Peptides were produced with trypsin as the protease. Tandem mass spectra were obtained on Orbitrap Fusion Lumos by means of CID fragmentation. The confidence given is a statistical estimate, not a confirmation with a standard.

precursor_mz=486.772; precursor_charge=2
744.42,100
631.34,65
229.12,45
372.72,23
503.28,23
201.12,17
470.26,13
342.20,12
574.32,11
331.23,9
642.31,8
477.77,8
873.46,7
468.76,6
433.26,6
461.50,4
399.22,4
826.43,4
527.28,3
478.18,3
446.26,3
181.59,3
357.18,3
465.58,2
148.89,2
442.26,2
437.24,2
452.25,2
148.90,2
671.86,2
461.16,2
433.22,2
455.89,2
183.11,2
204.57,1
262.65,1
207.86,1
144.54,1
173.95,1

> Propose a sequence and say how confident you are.
1. VEIGAGDK(+56.03)K 0.90

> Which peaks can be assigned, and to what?
201.12,a2
229.12,b2
331.23,y2
342.20,b3
357.18,GDK(+56.03) internal
372.72,y7++
399.22,b4
437.24,y8++
442.26,a5
446.26,y3
452.25,b5-H2O
470.26,b5
477.77,precursor-H2O++
503.28,y4
527.28,b6
574.32,y5
631.34,y6
642.31,b7
744.42,y7
826.43,b8
873.46,y8

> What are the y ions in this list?
y2, y3, y4, y5, y6, y7 and y8.

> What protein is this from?
Uncharacterized protein (NVIE_1457, A0A060HQ44, Nitrososphaera viennensis), residues 90 to 98.